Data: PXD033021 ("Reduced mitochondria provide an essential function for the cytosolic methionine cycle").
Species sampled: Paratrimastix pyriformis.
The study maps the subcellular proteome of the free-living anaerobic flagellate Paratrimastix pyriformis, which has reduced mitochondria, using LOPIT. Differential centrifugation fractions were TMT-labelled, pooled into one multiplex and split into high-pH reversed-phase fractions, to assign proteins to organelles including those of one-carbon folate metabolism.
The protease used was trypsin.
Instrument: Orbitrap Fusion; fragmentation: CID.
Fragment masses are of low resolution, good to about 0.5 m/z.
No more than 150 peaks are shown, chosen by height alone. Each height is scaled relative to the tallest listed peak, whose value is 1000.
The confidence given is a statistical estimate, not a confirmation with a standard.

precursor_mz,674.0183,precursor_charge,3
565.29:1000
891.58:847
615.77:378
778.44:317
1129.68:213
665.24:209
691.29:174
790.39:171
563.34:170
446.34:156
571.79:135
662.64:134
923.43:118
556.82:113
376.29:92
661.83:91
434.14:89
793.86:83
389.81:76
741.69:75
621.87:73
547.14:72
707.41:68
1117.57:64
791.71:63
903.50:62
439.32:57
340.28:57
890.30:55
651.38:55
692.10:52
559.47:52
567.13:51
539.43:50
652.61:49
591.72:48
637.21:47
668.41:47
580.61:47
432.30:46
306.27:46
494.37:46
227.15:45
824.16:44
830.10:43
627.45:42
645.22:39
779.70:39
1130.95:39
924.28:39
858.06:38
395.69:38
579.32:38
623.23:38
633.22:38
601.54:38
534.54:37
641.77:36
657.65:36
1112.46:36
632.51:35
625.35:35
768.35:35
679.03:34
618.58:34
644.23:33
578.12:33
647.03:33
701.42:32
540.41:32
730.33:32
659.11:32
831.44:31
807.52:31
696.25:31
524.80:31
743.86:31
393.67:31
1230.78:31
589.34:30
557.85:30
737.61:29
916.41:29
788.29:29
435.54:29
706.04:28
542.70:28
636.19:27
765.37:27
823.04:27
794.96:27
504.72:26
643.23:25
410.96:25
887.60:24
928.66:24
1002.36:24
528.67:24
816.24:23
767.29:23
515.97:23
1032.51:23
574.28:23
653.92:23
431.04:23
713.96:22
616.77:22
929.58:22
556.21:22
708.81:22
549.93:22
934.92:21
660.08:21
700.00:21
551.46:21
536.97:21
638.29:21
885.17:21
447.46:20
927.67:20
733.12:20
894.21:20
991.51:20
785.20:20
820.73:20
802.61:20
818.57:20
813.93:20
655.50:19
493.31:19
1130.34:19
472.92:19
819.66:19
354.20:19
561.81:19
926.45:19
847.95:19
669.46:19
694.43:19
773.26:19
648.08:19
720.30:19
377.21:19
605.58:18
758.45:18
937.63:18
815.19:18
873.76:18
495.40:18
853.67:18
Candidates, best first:
* [+229.1629]-NEYAALPEIVQEQMR (prob. 99%)
Elemental formula: C85[13C]4H143N22[15N]O28S; Calculated mass: 2019.0298 Da; Explained intensity: 49%; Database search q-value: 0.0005; Precursor neutral mass: 2019.033 Da; Termini: one end was not made by the enzyme
Peaks accounted for:
mz,ion
565.29,y9++
891.58,b6
615.77,b9++
778.44,b5
1129.68,y9
665.24,b10++
691.29,y5
790.39,y6
563.34,y4
446.34,b6++
923.43,b14++
434.14,y3
793.86,b12++
707.41,b4
1117.57,b8
903.50,y7
692.10,y5 isotope
306.27,y2
1230.78,b9
1032.51,y8